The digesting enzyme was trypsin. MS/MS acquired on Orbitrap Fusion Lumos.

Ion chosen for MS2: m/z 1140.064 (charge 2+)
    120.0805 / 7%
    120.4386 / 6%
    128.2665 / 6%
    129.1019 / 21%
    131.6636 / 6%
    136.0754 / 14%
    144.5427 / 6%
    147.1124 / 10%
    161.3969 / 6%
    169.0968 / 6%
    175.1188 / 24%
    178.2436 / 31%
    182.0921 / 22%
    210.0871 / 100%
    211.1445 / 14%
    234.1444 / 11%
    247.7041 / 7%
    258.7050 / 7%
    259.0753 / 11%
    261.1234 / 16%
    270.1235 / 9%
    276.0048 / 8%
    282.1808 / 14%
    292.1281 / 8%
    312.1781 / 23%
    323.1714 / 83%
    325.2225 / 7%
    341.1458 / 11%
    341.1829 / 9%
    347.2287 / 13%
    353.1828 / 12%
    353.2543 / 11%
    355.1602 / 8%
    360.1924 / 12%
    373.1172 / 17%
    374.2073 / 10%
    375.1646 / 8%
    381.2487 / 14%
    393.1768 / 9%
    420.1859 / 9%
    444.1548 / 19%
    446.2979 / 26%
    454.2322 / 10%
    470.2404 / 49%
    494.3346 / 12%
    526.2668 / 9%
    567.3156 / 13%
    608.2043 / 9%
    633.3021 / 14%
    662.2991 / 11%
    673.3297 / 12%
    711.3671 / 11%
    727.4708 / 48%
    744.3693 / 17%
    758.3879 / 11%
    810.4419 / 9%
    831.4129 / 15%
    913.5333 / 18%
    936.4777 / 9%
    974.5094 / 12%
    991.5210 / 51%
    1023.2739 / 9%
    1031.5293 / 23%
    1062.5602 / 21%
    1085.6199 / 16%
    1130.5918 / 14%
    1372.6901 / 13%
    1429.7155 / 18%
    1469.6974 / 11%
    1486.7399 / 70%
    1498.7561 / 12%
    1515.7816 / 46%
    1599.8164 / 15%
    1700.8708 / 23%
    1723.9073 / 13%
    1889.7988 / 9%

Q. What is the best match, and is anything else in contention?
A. FSGTWTIGGGNAVSLGLGYEHR
Chance of being right: 0.99
Also possible: -

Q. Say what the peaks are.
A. 175.1188 = y1 +R, 312.1781 = y2 +H, 831.4129 = y7, 1031.5293 = y9 +SL, 1130.5918 = y10 +V, 1372.6901 = y13 +GNA, 1429.7155 = y14 +G, 1486.7399 = y15 +G, 1599.8164 = y16 +I, 1700.8708 = y17 +T, 292.1281 = b3 +FSG, 393.1768 = b4 +T, 1469.6974 = y15-NH3, 375.1646 = b4-H2O, 662.2991 = b6-H2O, 120.0805 = imm. F, 136.0754 = imm. Y

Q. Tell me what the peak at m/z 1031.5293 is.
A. That's y9 at m/z 1031.5293, in other words the last 9 residues (SLGLGYEHR), charge 1+.

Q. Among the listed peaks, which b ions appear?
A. b3 and b4.

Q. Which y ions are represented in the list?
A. y1, y2, y7, y9, y10, y13, y14, y15, y16 and y17.